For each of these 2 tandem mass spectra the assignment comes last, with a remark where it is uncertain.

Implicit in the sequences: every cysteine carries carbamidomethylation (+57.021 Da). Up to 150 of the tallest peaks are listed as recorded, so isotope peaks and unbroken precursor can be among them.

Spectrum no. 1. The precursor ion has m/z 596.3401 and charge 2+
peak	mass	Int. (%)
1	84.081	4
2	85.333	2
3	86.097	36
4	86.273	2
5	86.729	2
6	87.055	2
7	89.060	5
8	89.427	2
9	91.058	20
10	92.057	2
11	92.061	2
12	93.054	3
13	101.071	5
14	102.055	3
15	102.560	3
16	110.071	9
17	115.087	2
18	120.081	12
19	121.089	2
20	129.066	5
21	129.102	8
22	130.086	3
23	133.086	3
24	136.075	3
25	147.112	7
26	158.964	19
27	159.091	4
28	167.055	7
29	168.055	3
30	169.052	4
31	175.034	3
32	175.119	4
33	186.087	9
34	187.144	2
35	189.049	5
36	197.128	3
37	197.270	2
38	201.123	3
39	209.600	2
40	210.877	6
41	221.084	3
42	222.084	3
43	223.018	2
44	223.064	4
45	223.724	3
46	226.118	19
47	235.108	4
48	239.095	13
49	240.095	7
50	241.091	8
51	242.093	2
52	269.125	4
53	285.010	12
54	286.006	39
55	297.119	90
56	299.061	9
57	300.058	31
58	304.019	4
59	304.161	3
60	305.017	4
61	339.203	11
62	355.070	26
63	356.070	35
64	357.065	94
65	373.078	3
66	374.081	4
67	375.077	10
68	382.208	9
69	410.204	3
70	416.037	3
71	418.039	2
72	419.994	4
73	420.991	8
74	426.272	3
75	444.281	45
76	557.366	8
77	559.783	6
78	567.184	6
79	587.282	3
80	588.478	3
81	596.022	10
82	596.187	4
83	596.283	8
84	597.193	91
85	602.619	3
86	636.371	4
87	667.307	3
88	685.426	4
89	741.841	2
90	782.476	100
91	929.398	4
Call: unidentified

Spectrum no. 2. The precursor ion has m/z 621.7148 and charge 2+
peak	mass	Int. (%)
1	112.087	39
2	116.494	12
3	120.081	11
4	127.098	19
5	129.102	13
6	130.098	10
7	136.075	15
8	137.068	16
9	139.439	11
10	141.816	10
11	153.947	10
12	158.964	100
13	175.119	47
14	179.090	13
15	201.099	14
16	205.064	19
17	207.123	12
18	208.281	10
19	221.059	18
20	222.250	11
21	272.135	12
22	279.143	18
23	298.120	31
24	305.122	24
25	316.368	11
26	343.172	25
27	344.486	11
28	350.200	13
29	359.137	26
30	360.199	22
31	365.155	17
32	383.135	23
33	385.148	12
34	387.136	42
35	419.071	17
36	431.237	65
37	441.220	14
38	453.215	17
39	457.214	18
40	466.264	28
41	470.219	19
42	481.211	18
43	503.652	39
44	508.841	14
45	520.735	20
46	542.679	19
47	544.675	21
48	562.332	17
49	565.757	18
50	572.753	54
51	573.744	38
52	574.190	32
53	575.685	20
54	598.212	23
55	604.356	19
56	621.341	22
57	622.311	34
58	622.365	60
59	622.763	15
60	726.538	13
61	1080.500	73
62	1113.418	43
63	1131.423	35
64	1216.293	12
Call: no peptide assigned

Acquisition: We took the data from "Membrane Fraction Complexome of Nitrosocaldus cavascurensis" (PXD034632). Sample origin: Candidatus Nitrosocaldus cavascurensis. Membranes isolated by ultracentrifugation, solubilized with DDM, separated on 3-12% blue-native PAGE; bands excised, reduced, alkylated, trypsin digested, StageTip desalted; nanoLC (UltiMate 3000) Q Exactive HF-X, HCD, label-free. The digest was prepared with trypsin. Note that fragments of known charge are reported as if singly charged.